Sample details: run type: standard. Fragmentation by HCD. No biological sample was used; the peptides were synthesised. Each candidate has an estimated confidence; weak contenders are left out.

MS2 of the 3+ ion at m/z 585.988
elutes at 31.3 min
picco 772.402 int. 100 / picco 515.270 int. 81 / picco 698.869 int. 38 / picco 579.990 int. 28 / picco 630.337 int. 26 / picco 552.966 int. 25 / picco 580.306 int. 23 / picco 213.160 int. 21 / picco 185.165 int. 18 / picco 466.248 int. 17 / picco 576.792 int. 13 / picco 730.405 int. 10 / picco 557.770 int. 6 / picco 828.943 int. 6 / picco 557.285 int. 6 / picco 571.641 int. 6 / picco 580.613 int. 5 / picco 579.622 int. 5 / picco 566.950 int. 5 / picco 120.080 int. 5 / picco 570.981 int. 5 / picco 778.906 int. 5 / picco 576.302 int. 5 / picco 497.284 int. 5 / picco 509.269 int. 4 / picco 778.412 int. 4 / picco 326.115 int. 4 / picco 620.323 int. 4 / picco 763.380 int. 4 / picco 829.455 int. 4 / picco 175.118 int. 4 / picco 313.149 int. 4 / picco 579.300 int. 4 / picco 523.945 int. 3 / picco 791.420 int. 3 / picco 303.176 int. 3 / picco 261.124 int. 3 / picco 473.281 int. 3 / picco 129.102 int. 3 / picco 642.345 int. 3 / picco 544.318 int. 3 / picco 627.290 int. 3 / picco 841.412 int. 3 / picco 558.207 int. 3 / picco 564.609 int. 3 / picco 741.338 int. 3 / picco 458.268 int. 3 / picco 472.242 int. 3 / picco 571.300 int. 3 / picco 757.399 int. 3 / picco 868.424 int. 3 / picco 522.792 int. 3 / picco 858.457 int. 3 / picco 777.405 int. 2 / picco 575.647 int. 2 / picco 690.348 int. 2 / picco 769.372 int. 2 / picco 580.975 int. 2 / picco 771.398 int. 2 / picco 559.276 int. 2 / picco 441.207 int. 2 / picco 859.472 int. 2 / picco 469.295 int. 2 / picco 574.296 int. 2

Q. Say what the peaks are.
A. 175.118 -> y(1) | 458.268 -> y(7)^2+ | 522.792 -> y(8)^2+ | 630.337 -> y(10)^2+ | 698.869 -> y(11)^2+ | 466.248 -> y(11)^3+ | 772.402 -> y(12)^2+ | 515.270 -> y(12)^3+ | 828.943 -> y(13)^2+ | 552.966 -> y(13)^3+ | 213.160 -> b(2) | 497.284 -> b(4) | 841.412 -> b(7) | 620.323 -> b(10)^2+ | 791.420 -> b(13)^2+ | 690.348 -> y(11)-17^2+ | 185.165 -> a(2) | 579.990 -> p-18^3+ | 580.306 -> p-17^3+ | 472.242 -> internal ELTQ | 120.080 -> Imm-F

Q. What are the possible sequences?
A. VLFHSQERELTQLR
Est. probability: 99%